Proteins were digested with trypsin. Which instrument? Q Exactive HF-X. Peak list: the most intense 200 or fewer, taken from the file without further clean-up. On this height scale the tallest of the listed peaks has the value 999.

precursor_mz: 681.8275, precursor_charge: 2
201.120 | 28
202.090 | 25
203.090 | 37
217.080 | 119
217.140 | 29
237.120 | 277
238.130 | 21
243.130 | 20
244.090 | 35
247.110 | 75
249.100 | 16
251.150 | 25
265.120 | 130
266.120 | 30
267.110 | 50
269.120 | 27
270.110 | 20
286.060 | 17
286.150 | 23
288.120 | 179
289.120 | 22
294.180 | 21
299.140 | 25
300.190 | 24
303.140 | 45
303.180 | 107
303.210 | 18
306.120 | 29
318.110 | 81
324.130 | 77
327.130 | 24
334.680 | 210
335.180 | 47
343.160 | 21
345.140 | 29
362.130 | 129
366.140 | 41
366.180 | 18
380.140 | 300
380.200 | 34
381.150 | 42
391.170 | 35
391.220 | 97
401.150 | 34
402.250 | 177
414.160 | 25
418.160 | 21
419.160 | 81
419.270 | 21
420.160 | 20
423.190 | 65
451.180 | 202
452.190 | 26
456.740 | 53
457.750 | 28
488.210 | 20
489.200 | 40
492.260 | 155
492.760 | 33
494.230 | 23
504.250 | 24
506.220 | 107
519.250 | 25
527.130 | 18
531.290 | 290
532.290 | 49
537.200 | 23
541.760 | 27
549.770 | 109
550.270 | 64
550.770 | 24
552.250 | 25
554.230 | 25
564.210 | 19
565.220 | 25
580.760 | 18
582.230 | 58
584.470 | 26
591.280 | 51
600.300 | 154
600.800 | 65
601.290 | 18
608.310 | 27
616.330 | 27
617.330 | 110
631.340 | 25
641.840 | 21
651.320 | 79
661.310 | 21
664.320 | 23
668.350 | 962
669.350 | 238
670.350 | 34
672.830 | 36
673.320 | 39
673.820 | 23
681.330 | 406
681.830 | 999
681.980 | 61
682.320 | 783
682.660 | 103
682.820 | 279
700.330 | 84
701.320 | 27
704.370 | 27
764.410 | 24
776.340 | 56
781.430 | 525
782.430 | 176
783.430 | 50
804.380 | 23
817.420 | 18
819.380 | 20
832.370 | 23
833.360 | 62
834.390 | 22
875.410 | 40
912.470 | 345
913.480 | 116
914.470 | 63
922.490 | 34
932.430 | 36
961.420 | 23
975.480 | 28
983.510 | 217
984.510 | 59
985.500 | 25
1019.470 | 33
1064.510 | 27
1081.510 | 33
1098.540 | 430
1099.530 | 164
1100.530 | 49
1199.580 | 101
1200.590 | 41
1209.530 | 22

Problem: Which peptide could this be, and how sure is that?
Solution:
#1 YTDAMIHEVQR (99%)

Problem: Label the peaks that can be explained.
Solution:
y2 303.180
y3 402.250
y4 531.290
y5 668.350
y5(2+) 334.680
y6 781.430
y6(2+) 391.220
y7 912.470
y7(2+) 456.740
y8 983.510
y8(2+) 492.260
y9 1098.540
y9(2+) 549.770
y10 1199.580
y10(2+) 600.300
b2 265.120
b3 380.140
b4 451.180
b5 582.230
b7 832.370
b8 961.420
y2-NH3 286.150
y5-NH3 651.320
y6-NH3 764.410
y9-NH3 1081.510
y10-H2O(2+) 591.280
b2-H2O 247.110
b3-H2O 362.130
b5-H2O 564.210
a2 237.120
a4 423.190
a5 554.230
prec-H2O(2+) 672.830
prec-NH3(2+) 673.320
prec(2+) 681.830
internal-HE-H2O 249.100
internal-IH 251.150
internal-HE 267.110
internal-TDA-H2O 270.110
internal-TDA 288.120
internal-HEV 366.180
internal-TDAM 419.160
y5(2+) M+1 335.180
internal-TDAM M+1 420.160
y8(2+) M+1 492.760
y4 M+1 532.290
y9(2+) M+1 550.270
y9(2+) M+2 550.770
y10(2+) M+1 600.800
y5 M+1 669.350
y5 M+2 670.350
prec-NH3(2+) M+1 673.820
y6 M+1 782.430
y6 M+2 783.430
y7 M+1 913.480
y8 M+1 984.510
y10 M+1 1200.590

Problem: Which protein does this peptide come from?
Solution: Cytochrome P450 2C7 (Cyp2c7, P05179), residues 347 to 357; number of other genes with the same peptide: 12.

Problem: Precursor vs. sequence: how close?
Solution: +0.5 ppm, based on a calculated m/z of 681.8272.

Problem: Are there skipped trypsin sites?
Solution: Count: 0.